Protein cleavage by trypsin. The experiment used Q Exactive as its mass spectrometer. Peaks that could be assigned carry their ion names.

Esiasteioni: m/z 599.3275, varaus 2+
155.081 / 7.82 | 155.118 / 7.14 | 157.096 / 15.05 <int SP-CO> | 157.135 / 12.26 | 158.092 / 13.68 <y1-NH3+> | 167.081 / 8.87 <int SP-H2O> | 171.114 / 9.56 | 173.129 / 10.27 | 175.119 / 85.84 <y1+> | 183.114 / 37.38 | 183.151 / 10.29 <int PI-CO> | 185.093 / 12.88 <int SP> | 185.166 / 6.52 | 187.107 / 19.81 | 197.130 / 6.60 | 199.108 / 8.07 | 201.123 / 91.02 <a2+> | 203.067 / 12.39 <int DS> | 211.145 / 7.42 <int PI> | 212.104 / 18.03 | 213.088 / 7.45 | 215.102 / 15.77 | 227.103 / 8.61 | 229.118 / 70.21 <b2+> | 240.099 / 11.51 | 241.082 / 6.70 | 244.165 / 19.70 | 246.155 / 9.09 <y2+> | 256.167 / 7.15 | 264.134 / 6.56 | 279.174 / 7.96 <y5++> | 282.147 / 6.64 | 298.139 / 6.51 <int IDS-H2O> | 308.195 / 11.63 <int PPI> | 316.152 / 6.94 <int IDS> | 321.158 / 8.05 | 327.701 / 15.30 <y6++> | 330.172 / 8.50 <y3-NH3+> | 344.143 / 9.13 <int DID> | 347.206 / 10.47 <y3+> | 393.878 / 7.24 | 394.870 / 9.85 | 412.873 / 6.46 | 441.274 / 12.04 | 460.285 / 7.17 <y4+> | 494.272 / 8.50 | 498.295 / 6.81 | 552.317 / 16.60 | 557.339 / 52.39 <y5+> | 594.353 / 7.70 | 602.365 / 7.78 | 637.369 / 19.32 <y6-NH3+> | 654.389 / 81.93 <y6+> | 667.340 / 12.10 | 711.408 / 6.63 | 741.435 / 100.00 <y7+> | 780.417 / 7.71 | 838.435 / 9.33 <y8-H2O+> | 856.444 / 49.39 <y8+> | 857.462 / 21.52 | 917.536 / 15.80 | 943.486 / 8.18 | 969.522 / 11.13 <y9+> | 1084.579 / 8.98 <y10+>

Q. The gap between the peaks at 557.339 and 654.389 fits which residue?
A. A residue mass of 97.053, that of proline (P), matches the observed gap of 97.050.

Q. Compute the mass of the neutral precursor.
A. First m/z − 1.00728, then × 2: 1196.640 Da.

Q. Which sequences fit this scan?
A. LDIDSPPITAR, probability 0.99

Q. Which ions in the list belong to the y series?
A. y1, y2, y3, y4, y5, y6, y7, y8, y9 and y10.